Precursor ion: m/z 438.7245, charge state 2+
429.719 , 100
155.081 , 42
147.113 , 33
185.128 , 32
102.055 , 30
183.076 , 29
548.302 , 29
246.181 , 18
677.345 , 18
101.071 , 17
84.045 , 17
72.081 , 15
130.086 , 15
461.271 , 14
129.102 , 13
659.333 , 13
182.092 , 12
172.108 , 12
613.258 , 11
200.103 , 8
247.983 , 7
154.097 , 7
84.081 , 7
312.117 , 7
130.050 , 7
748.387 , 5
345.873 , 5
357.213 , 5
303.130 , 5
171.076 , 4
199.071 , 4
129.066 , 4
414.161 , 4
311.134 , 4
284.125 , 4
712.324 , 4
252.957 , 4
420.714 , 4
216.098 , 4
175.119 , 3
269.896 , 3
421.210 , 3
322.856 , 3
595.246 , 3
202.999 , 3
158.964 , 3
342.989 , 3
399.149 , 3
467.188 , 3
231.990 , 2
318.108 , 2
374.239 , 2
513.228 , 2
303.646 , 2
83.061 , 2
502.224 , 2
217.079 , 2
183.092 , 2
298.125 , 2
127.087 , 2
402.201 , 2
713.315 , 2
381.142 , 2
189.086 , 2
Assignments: y1 = 147.11 | y2 = 246.18 | y3 = 374.24 | y4 = 461.27 | y5 = 548.30 | y6 = 677.35 | y7 = 748.39 | b2 = 200.10 | y1-H2O = 129.10 | y1-NH3 = 130.09 | y3-NH3 = 357.21 | y6-H2O = 659.33 | b2-H2O = 182.09 | b2-NH3 = 183.08 | b3-H2O = 311.13 | b3-NH3 = 312.12 | b4-NH3 = 399.15 | b6-H2O = 613.26 | b7-H2O = 712.32 | b7-NH3 = 713.32 | a1 = 101.07 | a2 = 172.11 | parent-H2O^2+ = 429.72 | internal-SQ = 216.10 | internal-SSQ = 303.13 | internal-SSQV = 402.20 | imm(V) = 72.08 | imm(E-H2O) = 84.05 | imm(K-NH3) = 84.08 | imm(E) = 102.06
Possible peptides:
1. QAESSQVK [0.99]
Explained intensity: 72%; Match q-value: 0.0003; Residues the ladder does not order: none

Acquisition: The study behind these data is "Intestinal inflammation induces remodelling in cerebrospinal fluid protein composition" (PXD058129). The sample was prepared from Mus musculus. Conditions of this sample: material: cerebrospinal fluid; extract: ENRICH-iST bead enrichment. Protease for the digest: trypsin. Instrument = Q Exactive.